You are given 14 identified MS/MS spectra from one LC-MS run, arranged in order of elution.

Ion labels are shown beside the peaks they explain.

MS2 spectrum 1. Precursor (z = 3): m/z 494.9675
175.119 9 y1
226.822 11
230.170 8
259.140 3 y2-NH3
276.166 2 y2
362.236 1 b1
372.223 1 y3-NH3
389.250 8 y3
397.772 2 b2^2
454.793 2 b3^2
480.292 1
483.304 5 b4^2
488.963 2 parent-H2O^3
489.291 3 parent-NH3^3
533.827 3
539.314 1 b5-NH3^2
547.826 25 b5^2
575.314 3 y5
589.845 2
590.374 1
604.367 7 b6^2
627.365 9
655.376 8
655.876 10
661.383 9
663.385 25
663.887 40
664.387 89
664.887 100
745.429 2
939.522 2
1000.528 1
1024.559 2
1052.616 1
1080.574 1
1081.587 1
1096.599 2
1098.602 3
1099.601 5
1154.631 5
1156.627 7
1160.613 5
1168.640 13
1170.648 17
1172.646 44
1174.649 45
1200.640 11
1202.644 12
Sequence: [TMTpro]-GK[TMTpro]NGELTR
Confidence in the match: high
Not ruled out: none in contention

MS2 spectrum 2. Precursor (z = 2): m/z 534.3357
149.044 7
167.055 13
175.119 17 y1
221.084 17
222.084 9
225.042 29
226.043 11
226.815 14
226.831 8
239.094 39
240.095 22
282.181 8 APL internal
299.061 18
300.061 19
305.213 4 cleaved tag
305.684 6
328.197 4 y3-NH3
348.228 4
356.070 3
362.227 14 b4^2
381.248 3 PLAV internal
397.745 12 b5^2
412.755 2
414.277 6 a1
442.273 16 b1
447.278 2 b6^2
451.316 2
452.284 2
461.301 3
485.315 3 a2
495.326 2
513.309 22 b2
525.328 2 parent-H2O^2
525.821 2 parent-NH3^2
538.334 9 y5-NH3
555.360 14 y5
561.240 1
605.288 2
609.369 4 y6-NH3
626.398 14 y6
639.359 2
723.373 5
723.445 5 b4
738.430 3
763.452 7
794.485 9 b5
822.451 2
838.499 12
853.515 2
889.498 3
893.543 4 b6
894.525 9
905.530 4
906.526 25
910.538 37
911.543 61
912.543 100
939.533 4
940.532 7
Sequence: [TMTpro]-HAPLAVR
Confidence in the match: high
Not ruled out: none in contention

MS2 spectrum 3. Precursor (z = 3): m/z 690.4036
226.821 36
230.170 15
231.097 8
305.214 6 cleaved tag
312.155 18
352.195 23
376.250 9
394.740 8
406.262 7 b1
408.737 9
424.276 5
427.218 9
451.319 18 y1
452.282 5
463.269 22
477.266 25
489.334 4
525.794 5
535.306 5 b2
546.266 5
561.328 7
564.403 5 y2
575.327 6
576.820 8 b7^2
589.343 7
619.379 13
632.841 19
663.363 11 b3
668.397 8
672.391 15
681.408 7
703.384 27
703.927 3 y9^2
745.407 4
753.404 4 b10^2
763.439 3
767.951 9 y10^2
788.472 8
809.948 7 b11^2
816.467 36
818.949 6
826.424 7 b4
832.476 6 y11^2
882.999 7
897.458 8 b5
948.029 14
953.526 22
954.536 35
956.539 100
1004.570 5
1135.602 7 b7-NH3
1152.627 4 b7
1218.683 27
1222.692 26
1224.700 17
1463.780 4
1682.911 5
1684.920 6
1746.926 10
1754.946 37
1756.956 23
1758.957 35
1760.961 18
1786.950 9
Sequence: [TMTpro]-TEQYAVRPQQIK[TMTpro]
Confidence in the match: high
Not ruled out: none in contention

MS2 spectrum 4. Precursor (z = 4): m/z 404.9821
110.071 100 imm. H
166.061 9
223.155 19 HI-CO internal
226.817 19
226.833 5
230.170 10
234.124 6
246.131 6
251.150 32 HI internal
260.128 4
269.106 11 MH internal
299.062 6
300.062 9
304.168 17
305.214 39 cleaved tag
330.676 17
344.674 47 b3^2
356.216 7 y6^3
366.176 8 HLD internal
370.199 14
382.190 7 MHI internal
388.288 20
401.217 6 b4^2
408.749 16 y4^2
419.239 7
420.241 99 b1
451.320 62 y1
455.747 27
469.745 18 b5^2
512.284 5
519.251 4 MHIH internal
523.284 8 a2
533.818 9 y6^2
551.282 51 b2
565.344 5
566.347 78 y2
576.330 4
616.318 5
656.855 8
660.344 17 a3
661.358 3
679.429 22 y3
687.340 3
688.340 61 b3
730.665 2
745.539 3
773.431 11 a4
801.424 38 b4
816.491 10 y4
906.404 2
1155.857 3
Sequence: [TMTpro]-DMHIHLDK[TMTpro]
Confidence in the match: very high
Not ruled out: none in contention

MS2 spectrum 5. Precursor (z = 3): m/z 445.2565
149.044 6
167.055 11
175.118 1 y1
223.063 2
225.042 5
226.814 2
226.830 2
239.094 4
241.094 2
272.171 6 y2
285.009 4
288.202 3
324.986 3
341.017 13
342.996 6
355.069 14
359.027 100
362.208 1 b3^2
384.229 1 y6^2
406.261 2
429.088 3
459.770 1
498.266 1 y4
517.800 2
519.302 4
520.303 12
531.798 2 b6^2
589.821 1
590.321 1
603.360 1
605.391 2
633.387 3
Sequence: [TMTpro]-FDRLPEPR
Confidence in the match: high
Not ruled out: none in contention

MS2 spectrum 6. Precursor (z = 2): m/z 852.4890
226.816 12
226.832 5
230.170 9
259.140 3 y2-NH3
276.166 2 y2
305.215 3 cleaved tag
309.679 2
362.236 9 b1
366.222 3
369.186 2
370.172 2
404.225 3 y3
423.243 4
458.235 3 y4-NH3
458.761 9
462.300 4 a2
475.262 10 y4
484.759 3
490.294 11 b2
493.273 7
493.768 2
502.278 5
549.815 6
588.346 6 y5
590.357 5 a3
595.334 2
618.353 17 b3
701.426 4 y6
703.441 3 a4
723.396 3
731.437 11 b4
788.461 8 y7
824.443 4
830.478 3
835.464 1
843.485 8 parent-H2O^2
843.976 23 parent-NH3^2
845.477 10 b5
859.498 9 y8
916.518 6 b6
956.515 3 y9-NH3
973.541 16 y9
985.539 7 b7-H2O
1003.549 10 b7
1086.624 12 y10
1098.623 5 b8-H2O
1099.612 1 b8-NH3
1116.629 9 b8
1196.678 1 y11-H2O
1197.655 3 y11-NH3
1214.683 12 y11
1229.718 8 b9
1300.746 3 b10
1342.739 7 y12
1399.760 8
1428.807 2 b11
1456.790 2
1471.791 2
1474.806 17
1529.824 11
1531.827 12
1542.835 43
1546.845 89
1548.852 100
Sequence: [TMTpro]-GQQLNASIIAQTR
Confidence in the match: very high
Not ruled out: none in contention

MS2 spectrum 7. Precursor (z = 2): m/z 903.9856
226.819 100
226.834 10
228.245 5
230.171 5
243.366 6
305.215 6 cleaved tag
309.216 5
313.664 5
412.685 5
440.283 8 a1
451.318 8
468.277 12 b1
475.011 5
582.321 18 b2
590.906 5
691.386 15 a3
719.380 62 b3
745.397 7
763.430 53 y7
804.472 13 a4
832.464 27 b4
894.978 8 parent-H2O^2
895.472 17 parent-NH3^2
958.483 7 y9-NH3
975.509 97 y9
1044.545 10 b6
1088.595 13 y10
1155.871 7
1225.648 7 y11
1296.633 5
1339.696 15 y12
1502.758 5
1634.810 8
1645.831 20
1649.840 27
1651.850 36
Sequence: [TMTpro]-YNHIPDTSSLSIR
Confidence in the match: high
Not ruled out: none in contention

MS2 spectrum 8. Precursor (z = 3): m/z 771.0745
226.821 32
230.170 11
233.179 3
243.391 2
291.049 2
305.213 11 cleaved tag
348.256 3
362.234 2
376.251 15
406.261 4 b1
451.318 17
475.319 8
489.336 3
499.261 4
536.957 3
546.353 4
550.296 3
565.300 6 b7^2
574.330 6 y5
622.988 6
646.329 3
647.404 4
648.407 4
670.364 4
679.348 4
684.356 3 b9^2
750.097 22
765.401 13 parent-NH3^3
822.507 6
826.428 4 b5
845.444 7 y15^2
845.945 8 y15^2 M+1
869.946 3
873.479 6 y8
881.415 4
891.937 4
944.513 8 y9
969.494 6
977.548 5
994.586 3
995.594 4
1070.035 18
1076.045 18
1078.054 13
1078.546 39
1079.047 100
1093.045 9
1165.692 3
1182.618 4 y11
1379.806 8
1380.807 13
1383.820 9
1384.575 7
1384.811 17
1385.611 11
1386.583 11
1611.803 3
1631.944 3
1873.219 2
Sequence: [TMTpro]-TSEGFFRTHAGIEQAISR
Confidence in the match: high
Not ruled out: none in contention

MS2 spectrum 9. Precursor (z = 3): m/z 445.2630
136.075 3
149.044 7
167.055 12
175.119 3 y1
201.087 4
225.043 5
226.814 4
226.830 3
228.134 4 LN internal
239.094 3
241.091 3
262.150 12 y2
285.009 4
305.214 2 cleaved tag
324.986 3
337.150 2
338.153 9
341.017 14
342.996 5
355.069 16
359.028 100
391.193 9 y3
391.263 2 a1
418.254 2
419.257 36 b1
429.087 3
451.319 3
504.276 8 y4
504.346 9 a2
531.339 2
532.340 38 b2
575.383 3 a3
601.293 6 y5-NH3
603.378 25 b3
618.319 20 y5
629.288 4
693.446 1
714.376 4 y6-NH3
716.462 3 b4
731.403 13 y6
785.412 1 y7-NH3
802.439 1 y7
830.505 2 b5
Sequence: [TMTpro]-NLALNIESR
Confidence in the match: very high
Not ruled out: none in contention

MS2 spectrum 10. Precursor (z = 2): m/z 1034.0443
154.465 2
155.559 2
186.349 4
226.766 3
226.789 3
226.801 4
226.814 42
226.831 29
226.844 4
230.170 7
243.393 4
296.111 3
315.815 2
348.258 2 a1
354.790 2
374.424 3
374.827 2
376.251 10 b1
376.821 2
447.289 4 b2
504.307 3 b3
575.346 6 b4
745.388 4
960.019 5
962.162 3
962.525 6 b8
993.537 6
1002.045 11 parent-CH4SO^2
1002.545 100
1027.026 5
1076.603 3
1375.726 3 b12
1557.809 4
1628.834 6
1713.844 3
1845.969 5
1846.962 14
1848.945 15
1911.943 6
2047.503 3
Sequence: [TMTpro]-AAGATTANITQAIEQM[Oxidation]R
Confidence in the match: high
Not ruled out: none in contention

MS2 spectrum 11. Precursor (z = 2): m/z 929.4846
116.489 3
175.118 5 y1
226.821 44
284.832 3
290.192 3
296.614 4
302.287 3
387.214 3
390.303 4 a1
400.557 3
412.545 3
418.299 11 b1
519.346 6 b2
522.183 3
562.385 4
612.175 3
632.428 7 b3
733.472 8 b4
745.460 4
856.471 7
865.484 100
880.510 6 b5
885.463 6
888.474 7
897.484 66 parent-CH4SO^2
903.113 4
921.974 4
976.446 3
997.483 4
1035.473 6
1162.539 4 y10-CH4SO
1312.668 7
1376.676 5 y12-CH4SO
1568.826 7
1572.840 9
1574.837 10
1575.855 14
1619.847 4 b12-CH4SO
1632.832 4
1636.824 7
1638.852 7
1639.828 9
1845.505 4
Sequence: [TMTpro]-LTLTM[Oxidation]PETM[Oxidation]SIER
Confidence in the match: high
Not ruled out: none in contention

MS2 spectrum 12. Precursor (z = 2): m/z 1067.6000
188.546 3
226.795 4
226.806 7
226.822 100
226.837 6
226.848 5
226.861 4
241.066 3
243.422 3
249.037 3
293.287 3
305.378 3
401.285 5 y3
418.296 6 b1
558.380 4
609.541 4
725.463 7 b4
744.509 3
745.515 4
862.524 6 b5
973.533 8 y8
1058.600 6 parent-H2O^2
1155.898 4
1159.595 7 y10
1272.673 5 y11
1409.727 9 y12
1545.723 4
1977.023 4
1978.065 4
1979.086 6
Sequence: [TMTpro]-LIGHHIADEQVTDILR
Confidence in the match: high
Not ruled out: none in contention

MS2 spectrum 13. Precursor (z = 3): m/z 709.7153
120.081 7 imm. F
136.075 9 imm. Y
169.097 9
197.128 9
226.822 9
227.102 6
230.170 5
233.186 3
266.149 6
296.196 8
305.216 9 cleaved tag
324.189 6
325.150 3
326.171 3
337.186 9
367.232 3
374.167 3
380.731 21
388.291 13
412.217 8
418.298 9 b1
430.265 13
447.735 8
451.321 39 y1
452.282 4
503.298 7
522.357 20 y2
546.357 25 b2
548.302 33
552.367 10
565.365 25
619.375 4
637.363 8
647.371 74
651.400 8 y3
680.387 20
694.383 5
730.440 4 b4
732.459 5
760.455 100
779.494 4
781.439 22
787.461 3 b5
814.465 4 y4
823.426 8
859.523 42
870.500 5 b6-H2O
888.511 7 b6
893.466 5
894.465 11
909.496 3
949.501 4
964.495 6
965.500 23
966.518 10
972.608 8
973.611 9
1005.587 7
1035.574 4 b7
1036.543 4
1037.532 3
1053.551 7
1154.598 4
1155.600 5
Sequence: [TMTpro]-IQPSGTFYDYEAK[TMTpro]
Confidence in the match: very high
Not ruled out: none in contention
Further peaks fit a co-eluting peptide: [TMTpro]-GADVLVLTSGQTDNK[TMTpro] [z=3] - 548.30 is b3, 565.37 is y2, 647.37 is b4, 680.39 is y3, 760.46 is b5, 781.44 is y4, 859.52 is b6, 909.50 is y5, 966.52 is y6, 972.61 is b7, 1053.55 is y7, 1154.60 is y8

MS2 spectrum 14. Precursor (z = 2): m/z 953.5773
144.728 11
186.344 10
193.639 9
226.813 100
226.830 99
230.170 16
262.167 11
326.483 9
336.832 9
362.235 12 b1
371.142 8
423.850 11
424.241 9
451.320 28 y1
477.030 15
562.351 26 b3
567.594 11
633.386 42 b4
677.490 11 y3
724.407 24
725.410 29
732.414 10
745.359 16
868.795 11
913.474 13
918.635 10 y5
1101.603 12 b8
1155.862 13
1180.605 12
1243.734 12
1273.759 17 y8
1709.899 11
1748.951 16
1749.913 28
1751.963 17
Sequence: [TMTpro]-GTVAPEELQLIK[TMTpro]
Confidence in the match: very high
Not ruled out: none in contention

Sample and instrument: The proteins were cleaved with trypsin. Note that the instrument was Orbitrap Fusion Lumos.